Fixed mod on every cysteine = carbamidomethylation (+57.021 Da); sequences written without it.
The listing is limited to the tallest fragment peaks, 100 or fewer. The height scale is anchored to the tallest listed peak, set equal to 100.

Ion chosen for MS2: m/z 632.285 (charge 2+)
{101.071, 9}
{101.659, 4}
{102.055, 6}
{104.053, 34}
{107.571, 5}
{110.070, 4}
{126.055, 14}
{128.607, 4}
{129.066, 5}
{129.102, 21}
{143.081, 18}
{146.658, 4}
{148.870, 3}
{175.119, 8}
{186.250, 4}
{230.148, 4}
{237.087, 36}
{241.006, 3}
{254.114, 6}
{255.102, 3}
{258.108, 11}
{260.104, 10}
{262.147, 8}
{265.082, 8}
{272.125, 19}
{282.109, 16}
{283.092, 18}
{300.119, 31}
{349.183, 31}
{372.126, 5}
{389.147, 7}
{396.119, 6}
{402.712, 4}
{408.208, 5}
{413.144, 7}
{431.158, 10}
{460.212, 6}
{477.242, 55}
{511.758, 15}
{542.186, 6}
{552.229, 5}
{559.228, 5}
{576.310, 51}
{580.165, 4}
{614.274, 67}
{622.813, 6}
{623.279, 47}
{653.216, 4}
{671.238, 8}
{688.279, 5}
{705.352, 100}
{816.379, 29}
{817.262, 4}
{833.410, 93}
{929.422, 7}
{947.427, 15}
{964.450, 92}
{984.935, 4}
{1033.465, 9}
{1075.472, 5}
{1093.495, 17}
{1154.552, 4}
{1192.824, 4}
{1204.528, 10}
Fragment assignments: 175.12: y1, 262.15: y2, 349.18: y3, 477.24: y4, 576.31: y5, 705.35: y6, 833.41: y7, 964.45: y8, 1093.50: y9, 300.12: b2, 431.16: b3, 460.21: y4-NH3, 816.38: y7-NH3, 408.21: y7-H2O++, 947.43: y8-NH3, 282.11: b2-H2O, 283.09: b2-NH3, 413.14: b3-H2O, 542.19: b4-NH3, 671.24: b5-NH3, 143.08: a1, 272.13: a2, 623.28: parent-H2O++, 258.11: int QE, 260.10: int MQ, 389.15: int EMQ, 101.07: immonium Q, 102.06: immonium E, 104.05: immonium M
First choice: [Acetyl]-QEMQEVQSSR
Estimated confidence: 99%
Modifications: acetylation on the N-terminus
Formula: C49H82N16O21S
Residues the ladder does not order: none

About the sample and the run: In terms of species, the sample is from Homo sapiens. Proteins were subjected to digestion with trypsin. The spectra were recorded with HCD fragmentation.